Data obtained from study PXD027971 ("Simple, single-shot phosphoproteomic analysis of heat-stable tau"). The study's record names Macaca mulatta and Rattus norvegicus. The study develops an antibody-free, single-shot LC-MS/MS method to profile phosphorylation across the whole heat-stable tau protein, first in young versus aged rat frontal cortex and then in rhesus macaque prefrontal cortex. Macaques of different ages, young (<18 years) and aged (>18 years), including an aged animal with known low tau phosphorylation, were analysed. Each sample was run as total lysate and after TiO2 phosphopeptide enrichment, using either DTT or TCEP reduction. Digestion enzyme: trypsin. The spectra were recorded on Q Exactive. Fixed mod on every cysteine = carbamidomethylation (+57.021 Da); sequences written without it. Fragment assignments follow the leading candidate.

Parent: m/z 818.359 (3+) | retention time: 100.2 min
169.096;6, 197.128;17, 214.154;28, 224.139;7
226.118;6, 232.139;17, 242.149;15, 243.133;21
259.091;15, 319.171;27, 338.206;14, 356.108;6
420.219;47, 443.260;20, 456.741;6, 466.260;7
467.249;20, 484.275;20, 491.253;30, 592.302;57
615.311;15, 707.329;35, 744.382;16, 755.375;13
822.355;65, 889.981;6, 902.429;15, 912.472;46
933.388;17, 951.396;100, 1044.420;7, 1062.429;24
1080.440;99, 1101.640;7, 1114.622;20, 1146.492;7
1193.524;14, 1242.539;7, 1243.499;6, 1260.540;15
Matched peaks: 232.14: y2 | 319.17: y3 | 420.22: y4 | 491.25: y5 | 592.30: y6 | 707.33: y7 | 822.36: y8 | 951.40: y9 | 1080.44: y10 | 1193.52: y11 | 242.15: b2 | 484.28: b4 | 615.31: b5 | 902.43: b8 | 1146.49: b10 | 1260.54: b11 | 933.39: y9-H2O | 1062.43: y10-H2O | 224.14: b2-H2O | 338.21: b3-NH3 | 466.26: b4-H2O | 467.25: b4-NH3 | 755.38: b7-H2O | 1243.50: b11-NH3 | 214.15: a2 | 243.13: internal-LE | 259.09: internal-EE
Top hit: QILEMSAEEDNLEEDDTATSGR
Est. probability: 0.99
Lower-ranked matches: none found
Molecular formula: C97H157N27O45S | Monoisotopic mass: 2452.0548 Da | Matched intensity: 82% | Bond coverage: 15 of 21 | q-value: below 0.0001 | Order taken from the database: Q1-I2, L3-E4, S6-E8, E9-D10, G21-R22